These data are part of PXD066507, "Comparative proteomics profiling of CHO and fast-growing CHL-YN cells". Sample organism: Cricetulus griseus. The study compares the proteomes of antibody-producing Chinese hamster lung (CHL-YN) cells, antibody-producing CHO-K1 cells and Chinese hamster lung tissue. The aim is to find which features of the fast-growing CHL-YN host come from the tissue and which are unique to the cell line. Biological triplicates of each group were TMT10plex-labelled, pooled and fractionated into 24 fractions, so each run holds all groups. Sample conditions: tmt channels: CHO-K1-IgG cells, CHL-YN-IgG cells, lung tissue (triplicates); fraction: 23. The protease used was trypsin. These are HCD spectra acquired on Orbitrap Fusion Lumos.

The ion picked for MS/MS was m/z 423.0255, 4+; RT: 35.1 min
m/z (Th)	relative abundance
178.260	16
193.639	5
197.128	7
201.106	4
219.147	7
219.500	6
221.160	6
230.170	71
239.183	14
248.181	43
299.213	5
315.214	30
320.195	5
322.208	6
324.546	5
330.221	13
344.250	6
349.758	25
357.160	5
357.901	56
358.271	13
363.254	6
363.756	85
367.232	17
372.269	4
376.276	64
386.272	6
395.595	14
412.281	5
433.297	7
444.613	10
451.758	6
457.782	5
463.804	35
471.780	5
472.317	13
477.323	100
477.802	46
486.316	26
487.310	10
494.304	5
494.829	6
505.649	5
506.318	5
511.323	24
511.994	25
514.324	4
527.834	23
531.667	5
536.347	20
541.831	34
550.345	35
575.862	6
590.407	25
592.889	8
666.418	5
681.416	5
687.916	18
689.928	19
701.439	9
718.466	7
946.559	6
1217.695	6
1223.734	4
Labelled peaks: b1^2+ 193.639 | whole tag 230.170 | b4^3+ 324.546 | int PMQ 357.160 | b2-NH3^2+ 363.756 | b5^3+ 367.232 | b2^2+ 372.269 | y1 376.276 | b1 386.272 | b3-NH3^2+ 412.281 | y2 477.323 | b4-NH3^2+ 477.802 | b4^2+ 486.316 | b5-NH3^2+ 541.831 | b5^2+ 550.345 | y3 590.407 | y4-NH3 701.439 | y4 718.466 | y6 946.559
First choice: (tmt)-RK(tmt)PMQITK(tmt)
Certainty: 0.99
Modified residues: a TMT 6/10/11-plex tag on the N-terminus, a TMT 6/10/11-plex tag on K2 and a TMT 6/10/11-plex tag on K8; Calculated mass: 1688.0740 Da; Bond coverage: 6 of 7; Protein match: PZP, alpha-2-macroglobulin like (LOC100761806, A0A8C2MXY6); Protein's organism: Cricetulus griseus; Measured neutral mass: 1688.073 Da; Residues the ladder does not order: P3-M4